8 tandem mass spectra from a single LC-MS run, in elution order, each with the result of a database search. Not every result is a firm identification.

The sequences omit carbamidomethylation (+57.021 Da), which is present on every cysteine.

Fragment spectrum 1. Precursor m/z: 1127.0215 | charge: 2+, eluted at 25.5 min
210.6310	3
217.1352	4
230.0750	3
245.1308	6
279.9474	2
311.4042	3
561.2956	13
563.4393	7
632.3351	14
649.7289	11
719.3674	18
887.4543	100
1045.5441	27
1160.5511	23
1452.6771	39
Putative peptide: MLVDGGVEYEDGTPASASQQAK
Estimated probability: 90%
Labelled peaks: 561.2956 (y5) | 632.3351 (y6) | 719.3674 (y7) | 887.4543 (y9) | 1160.5511 (y12) | 245.1308 (b2) | 217.1352 (a2) | 230.0750 (internal DGG)

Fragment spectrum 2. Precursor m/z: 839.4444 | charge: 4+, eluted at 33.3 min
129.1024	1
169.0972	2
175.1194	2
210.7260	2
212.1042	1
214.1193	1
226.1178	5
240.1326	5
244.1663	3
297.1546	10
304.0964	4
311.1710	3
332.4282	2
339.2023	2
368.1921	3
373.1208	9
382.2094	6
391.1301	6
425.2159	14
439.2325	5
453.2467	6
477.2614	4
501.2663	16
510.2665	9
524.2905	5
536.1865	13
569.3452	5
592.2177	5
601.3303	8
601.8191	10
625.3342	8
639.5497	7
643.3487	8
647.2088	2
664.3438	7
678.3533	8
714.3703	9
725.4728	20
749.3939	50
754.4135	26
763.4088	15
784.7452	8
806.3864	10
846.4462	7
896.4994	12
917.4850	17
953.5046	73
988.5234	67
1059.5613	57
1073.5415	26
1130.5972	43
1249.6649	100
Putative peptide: APAGAAAPAAPAAAAAAAPQAQPAAVPQAPAAAAAPAADK
Estimated probability: 90%
Labelled peaks: 501.2663 (y5) | 643.3487 (y7) | 714.3703 (y8) | 953.5046 (y11) | 477.2614 (y11^2+) | 1249.6649 (y14) | 625.3342 (y14^2+) | 169.0972 (b2) | 240.1326 (b3) | 297.1546 (b4) | 368.1921 (b5) | 439.2325 (b6) | 510.2665 (b7) | 678.3533 (b9) | 749.3939 (b10) | 846.4462 (b11) | 917.4850 (b12) | 988.5234 (b13) | 1059.5613 (b14) | 1130.5972 (b15) | 129.1024 (y1-18) | 214.1193 (internal AAA) | 226.1178 (internal PQ) | 311.1710 (internal AAAP) | 339.2023 (internal PAAV) | 382.2094 (internal PAAAA) | 425.2159 (internal PQAQ) | 453.2467 (internal PAAAAA)

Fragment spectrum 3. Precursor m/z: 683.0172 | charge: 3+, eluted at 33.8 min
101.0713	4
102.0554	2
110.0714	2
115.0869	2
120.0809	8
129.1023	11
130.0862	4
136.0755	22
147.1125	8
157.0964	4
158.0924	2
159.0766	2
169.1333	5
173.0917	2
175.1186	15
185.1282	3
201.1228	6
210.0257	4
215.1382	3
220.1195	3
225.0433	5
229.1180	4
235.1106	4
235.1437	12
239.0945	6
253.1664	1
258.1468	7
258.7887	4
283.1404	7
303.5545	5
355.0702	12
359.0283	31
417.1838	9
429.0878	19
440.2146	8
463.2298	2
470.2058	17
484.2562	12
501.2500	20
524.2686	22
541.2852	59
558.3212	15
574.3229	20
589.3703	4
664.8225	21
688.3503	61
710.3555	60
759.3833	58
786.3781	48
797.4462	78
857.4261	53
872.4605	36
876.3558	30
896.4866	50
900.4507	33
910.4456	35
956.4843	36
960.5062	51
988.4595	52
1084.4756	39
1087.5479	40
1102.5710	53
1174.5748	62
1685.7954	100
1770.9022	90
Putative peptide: KLAANADLYVNDAFGTAHR
Estimated probability: 90%
Labelled peaks: 175.1186 (y1) | 484.2562 (y4) | 541.2852 (y5) | 688.3503 (y6) | 759.3833 (y7) | 988.4595 (y9) | 1087.5479 (y10) | 797.4462 (b8) | 960.5062 (b9) | 158.0924 (y1-17) | 110.0714 (immonium H) | 120.0809 (immonium F) | 136.0755 (immonium Y)

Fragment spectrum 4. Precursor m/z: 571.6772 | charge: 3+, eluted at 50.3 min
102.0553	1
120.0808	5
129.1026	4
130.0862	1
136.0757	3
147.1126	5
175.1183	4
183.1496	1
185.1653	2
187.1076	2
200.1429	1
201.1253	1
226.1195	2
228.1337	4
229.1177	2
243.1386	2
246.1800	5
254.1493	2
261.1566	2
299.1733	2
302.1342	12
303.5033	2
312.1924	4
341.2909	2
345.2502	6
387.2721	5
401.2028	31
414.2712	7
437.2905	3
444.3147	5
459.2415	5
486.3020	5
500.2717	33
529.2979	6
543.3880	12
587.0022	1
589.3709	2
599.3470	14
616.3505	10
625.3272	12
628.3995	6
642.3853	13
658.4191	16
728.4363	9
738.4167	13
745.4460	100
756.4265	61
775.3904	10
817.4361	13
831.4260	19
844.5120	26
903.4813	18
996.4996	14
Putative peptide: INKGTIEIVSDVVVVK
Estimated probability: 99%
Labelled peaks: 147.1126 (y1) | 246.1800 (y2) | 345.2502 (y3) | 444.3147 (y4) | 543.3880 (y5) | 658.4191 (y6) | 745.4460 (y7) | 844.5120 (y8) | 228.1337 (b2) | 756.4265 (b7) | 129.1026 (y1-18) | 130.0862 (y1-17) | 642.3853 (y12-17^2+) | 738.4167 (b7-18) | 200.1429 (a2) | 187.1076 (internal VS) | 302.1342 (internal VSD) | 401.2028 (internal GTIE) | 102.0553 (immonium E)

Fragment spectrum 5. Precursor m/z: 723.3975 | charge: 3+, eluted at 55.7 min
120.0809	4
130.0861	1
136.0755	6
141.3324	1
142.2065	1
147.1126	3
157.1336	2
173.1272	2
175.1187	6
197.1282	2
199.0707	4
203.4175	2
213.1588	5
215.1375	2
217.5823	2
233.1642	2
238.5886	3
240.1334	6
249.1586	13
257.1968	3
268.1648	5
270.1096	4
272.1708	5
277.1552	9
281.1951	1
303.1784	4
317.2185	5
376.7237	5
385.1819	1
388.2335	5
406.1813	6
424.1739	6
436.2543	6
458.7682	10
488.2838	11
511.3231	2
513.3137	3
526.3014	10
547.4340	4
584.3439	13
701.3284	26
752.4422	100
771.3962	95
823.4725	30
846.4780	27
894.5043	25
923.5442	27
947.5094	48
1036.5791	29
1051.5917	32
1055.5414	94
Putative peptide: DTAPAAPVPVAAAAAAAPAAAAVPR
Estimated probability: 90%
Labelled peaks: 175.1187 (y1) | 272.1708 (y2) | 513.3137 (y5) | 584.3439 (y6) | 752.4422 (y8) | 376.7237 (y8^2+) | 823.4725 (y9) | 894.5043 (y10) | 1036.5791 (y12) | 199.0707 (b2-18) | 270.1096 (b3-18) | 240.1334 (internal APA) | 268.1648 (internal APV) | 436.2543 (internal PAAPV)

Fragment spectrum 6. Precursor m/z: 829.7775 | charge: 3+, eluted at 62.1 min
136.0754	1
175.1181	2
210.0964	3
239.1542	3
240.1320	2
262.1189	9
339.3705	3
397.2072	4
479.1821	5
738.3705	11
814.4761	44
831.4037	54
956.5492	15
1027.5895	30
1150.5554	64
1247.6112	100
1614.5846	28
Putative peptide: EASAPVPVADAAAPAAAAAAPLSLTQR
Estimated probability: 60%
Labelled peaks: 175.1181 (y1) | 814.4761 (y7) | 956.5492 (y9) | 1027.5895 (y10) | 1150.5554 (b13) | 1247.6112 (b14) | 240.1320 (internal AAP)

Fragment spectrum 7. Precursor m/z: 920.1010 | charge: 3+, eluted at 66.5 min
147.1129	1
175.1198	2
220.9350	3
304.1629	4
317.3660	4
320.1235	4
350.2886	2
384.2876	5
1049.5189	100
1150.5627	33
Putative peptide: ATM(+15.99)VCIPTTSGTGSEVTPFSVVTDER
Estimated probability: 60%
Labelled peaks: 175.1198 (y1) | 304.1629 (y2) | 1049.5189 (y9) | 1150.5627 (y10) | 320.1235 (b3)

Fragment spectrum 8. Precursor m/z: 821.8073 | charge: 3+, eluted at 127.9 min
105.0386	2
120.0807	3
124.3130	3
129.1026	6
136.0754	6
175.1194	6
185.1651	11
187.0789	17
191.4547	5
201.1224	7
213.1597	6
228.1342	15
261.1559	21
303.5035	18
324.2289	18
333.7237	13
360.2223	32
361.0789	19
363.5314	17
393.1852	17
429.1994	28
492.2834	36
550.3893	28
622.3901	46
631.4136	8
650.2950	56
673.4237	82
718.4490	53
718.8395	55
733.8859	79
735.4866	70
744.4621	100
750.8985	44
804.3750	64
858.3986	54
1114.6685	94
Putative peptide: LNAPLLIIAEDVSGEALATLVVNK
Estimated probability: 90%
Labelled peaks: 261.1559 (y2) | 360.2223 (y3) | 673.4237 (y6) | 744.4621 (y7) | 228.1342 (b2) | 622.3901 (b6) | 735.4866 (b7) | 129.1026 (y1-18) | 492.2834 (b5-17) | 718.4490 (b7-17) | 185.1651 (internal LV-28) | 213.1597 (internal LV) | 324.2289 (internal PLL) | 429.1994 (internal IAED)

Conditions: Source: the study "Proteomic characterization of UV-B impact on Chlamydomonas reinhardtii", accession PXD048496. Origin (species): Chlamydomonas reinhardtii. The study examines how UV-B exposure changes the proteome of the green alga Chlamydomonas reinhardtii, with attention to photoprotection and light-harvesting complex proteins. Cells were exposed to UV-B or kept under a UV-B-blocking filter, both under dim white light, for 16 h, in three biological replicates each. Experimental condition: material: cells, membrane-enriched pellet; treatment: UV-B; time: 16 h; medium: High Salt Medium. Digestion enzyme: trypsin. Recorded on Q Exactive HF.